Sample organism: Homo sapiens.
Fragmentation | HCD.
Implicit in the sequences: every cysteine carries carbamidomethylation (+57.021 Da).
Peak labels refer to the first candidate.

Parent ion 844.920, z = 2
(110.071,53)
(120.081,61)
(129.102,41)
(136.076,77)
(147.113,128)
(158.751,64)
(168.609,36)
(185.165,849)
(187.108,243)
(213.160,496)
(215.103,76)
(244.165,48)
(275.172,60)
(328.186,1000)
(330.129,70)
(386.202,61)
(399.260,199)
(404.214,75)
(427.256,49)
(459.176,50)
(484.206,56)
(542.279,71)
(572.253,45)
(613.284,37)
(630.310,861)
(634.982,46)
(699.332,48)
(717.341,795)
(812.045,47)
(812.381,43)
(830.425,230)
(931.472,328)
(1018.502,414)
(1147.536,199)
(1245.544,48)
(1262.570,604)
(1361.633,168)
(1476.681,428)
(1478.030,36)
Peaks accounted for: 147.113 y1, 275.172 y2, 404.214 y3, 630.310 y5, 717.341 y6, 830.425 y7, 931.472 y8, 1018.502 y9, 1147.536 y10, 1262.570 y11, 1361.633 y12, 1476.681 y13, 213.160 b2, 328.186 b3, 427.256 b4, 542.279 b5, 129.102 y1-H2O, 386.202 y3-H2O, 613.284 y5-NH3, 699.332 y6-H2O, 1245.544 y11-NH3, 185.165 a2, 399.260 a4, 187.108 internal VD-CO, 215.103 internal VD, 330.129 internal DVD, 484.206 internal PEEQ
Putative IDs:
1. LVDVDESTLSPEEQK [firm]
Modifications: none; Chemical formula: C71H117N17O30; Monoisotopic mass: 1687.8152 Da; Intensity explained: 93%; Bond coverage: 12 of 14; Protein's organism: Homo sapiens